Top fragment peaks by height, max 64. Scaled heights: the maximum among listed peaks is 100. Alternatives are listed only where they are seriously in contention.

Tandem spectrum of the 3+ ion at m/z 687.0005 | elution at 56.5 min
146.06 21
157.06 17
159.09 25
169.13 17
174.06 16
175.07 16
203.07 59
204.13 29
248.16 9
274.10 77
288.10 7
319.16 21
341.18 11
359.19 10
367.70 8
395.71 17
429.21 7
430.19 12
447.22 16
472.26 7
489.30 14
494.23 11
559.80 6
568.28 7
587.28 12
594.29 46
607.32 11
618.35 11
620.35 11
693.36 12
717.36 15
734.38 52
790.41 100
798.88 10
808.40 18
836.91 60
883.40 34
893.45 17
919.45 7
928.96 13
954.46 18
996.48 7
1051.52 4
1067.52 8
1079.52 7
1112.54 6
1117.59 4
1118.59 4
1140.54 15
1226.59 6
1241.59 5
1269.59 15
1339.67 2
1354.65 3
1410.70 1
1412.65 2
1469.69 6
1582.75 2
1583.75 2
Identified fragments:
- 204.13: y2 +GK
- 319.16: y3 +D
- 447.22: y4 +Q
- 594.29: y5 +F
- 693.36: y6 +V
- 790.41: y7 +P
- 395.71: y7++
- 919.45: y8 +E
- 808.40: y13++
- 836.91: y14++ +G
- 893.45: y15++ +I
- 928.96: y16++ +A
- 203.07: b2 +SD
- 274.10: b3 +A
- 954.46: b9
- 1140.54: b10 +W
- 1269.59: b11 +E
- 429.21: y4-H2O
- 430.19: y4-NH3
- 175.07: a2
- 1112.54: a10
- 1241.59: a11
- 587.28: internal PVFQD
- 159.09: immonium W
Ranking:
#1 SDAIGPREQWEPVFQDGK [0.99]
PTMs: none
Theoretical neutral mass: 2057.9807 Da
Mass error: -0.5 ppm
Share of listed intensity explained: 63%
From protein: Protein FRG1 (Frg1, P97376)
Observed mass: 2057.980 Da
Probable co-eluting peptide: HLQDLM[Oxidation]EGLTAK (2+, m/z 686.35): y5 489.30, b4 494.23, b5 607.32, y6 618.35

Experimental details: The sample under study is from Mus musculus. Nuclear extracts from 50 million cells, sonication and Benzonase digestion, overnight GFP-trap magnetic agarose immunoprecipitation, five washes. Conditions of this sample: material: nuclear extract; extract: GFP-trap immunoprecipitate. The proteins were cleaved with trypsin. The peptide ions were fragmented by HCD; the mass spectrometer was Q Exactive HF-X.